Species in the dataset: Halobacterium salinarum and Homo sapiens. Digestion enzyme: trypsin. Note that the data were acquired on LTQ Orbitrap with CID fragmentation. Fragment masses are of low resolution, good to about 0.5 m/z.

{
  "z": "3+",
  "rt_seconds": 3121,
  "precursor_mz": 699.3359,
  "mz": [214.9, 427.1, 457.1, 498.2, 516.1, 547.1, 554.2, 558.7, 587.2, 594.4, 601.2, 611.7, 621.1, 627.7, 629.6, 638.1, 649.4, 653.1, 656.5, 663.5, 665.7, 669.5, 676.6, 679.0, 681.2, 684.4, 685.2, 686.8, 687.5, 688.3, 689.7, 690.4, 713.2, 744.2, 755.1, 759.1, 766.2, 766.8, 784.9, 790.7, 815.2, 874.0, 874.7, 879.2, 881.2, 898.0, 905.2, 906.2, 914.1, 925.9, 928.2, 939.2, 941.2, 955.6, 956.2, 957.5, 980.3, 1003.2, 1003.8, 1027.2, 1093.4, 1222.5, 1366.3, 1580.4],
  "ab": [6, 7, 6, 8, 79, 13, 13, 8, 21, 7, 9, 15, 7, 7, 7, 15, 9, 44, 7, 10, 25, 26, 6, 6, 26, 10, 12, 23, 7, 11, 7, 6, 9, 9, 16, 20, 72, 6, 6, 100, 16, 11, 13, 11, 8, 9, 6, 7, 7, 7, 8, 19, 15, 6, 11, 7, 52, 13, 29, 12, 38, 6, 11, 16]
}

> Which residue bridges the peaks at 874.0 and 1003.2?
Measured gap 129.2 versus residue mass 129.0: a match to glutamate (E).

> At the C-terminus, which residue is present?
A, that is, alanine.

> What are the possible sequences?
DVPLEVIDVIEDGDAPAEEA
Reliability: 99%

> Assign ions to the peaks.
b2 (214.9), y5 (516.1), b10++ (547.1), b5 (554.2), y6 (587.2), b11++ (611.7), b6 (653.1), b12++ (669.5), b14++ (755.1), y8 (759.1), b7 (766.2), b15++ (790.7), y9 (874.0), b17++ (874.7), b8 (881.2), b18++ (939.2), b9 (980.3), y10 (1003.2), b19++ (1003.8), b10 (1093.4), b11 (1222.5), b15 (1580.4)

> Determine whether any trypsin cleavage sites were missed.
None were missed.

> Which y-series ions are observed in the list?
y5, y6, y8, y9 and y10.

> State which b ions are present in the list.
b2, b5, b6, b7, b8, b9, b10, b11, b12, b14, b15, b17, b18 and b19.

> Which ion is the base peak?
Peak at m/z 790.7, assigned b15++: the first 15 residues (DVPLEVIDVIEDGDA), charge 2+.